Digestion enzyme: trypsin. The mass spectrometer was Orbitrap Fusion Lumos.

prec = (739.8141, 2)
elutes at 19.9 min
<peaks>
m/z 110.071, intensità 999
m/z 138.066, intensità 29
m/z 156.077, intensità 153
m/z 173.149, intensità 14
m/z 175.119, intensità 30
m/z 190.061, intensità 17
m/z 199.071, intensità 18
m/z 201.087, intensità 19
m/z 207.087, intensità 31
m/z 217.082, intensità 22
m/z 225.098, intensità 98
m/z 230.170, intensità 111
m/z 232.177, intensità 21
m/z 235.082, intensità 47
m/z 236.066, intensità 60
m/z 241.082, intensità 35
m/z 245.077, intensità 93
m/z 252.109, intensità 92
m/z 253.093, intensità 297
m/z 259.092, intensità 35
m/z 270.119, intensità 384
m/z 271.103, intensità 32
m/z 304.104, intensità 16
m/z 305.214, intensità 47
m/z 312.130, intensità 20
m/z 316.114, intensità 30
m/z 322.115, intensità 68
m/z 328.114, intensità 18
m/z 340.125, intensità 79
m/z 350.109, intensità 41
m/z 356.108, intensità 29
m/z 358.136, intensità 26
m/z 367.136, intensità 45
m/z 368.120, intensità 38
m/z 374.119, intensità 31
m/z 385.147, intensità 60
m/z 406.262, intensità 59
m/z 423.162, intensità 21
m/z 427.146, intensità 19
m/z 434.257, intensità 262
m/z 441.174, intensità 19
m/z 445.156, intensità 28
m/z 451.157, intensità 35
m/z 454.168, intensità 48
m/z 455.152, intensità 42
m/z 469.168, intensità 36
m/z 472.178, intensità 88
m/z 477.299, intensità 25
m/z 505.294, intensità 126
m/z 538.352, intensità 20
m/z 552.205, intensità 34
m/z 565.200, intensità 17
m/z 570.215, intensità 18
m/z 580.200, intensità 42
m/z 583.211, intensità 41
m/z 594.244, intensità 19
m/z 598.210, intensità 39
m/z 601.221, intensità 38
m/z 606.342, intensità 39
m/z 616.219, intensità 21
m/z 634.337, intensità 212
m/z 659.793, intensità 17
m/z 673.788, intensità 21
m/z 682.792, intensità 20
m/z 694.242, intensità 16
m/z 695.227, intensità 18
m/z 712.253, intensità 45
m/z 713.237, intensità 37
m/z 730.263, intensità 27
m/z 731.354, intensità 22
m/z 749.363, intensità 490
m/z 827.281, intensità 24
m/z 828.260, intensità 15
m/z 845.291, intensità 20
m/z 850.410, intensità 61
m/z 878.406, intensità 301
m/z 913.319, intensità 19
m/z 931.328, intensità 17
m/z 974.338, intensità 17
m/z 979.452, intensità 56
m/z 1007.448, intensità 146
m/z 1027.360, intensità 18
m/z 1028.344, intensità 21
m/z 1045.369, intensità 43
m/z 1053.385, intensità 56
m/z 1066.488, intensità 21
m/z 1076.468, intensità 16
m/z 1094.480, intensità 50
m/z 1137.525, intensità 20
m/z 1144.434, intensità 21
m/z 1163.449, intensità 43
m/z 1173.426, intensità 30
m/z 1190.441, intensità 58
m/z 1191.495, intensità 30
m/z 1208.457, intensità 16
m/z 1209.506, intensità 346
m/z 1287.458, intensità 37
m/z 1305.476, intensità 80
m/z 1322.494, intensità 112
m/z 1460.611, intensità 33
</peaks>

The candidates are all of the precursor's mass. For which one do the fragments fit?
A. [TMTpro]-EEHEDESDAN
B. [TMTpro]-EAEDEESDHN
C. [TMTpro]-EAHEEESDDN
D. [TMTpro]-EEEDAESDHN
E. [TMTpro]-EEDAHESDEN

The answer is B. b and y ions matched to peaks: 3 for A, 17 for B, 5 for C, 11 for D and 5 for E.

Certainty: 99%
Annotated peaks:
110.071 → imm H
199.071 → internal ES-H2O
201.087 → internal AE
217.082 → internal ES
241.082 → internal EE-H2O
245.077 → internal ED
252.109 → y2-H2O
253.093 → y2-NH3
259.092 → internal EE
270.119 → y2
305.214 → whole tag
316.114 → internal AED
322.115 → internal SDH-H2O
340.125 → internal SDH
356.108 → internal EDE-H2O
367.136 → y3-H2O
368.120 → y3-NH3
374.119 → internal EDE
385.147 → y3
406.262 → a1
434.257 → b1
445.156 → internal AEDE
454.168 → y4-H2O
455.152 → y4-NH3
469.168 → internal ESDH
472.178 → y4
477.299 → a2
505.294 → b2
583.211 → y5-H2O
601.221 → y5
606.342 → a3
634.337 → b3
673.788 → b9²⁺
712.253 → y6-H2O
713.237 → y6-NH3
730.263 → y6
731.354 → b4-H2O
749.363 → b4
827.281 → y7-H2O
828.260 → y7-NH3
845.291 → y7
850.410 → a5
878.406 → b5
974.338 → y8
979.452 → a6
1007.448 → b6
1027.360 → y9-H2O
1028.344 → y9-NH3
1045.369 → y9
1066.488 → a7
1076.468 → b7-H2O
1094.480 → b7
1191.495 → b8-H2O
1209.506 → b8